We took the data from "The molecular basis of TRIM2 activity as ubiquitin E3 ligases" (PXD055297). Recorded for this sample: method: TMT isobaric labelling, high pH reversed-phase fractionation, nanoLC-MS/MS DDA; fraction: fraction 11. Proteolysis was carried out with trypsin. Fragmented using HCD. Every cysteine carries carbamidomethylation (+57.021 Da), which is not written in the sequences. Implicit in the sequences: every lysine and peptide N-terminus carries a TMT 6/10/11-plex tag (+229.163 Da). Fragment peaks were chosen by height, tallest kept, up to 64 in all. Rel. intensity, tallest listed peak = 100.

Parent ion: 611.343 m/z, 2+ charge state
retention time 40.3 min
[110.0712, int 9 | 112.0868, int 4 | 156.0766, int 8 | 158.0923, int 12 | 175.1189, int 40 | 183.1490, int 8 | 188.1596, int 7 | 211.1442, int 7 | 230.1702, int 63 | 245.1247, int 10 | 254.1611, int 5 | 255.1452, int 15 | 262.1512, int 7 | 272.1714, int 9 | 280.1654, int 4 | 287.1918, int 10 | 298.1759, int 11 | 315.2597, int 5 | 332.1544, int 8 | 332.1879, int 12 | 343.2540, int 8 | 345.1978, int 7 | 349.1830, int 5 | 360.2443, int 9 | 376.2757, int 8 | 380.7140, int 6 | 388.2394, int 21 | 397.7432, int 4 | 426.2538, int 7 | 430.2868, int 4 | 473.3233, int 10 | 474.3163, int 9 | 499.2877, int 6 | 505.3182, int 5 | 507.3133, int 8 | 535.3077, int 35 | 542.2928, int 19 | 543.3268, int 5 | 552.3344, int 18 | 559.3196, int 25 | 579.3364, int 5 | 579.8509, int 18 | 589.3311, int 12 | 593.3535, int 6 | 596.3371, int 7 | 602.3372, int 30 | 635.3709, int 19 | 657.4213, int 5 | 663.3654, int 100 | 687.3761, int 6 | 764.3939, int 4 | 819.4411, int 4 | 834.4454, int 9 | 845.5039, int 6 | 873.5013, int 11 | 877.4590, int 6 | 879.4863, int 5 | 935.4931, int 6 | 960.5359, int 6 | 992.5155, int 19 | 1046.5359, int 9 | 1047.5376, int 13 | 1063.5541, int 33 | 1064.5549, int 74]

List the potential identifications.
GTFQPLSSR
Match confidence: almost certain, 99%

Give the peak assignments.
112.0868 imm R-NH3, 158.0923 y1-NH3, 175.1189 y1, 183.1490 int PL-CO, 211.1442 int PL, 230.1702 tag ion, 245.1247 y2-NH3, 262.1512 y2, 280.1654 y5 2+, 287.1918 b1, 298.1759 int PLS, 332.1544 y3-NH3, 349.1830 y3, 360.2443 a2, 388.2394 b2, 507.3133 a3, 535.3077 b3, 542.2928 y5-NH3, 559.3196 y5, 602.3372 parent-H2O 2+, 635.3709 a4, 663.3654 b4, 687.3761 y6, 834.4454 y7, 845.5039 a6, 873.5013 b6, 935.4931 y8, 960.5359 b7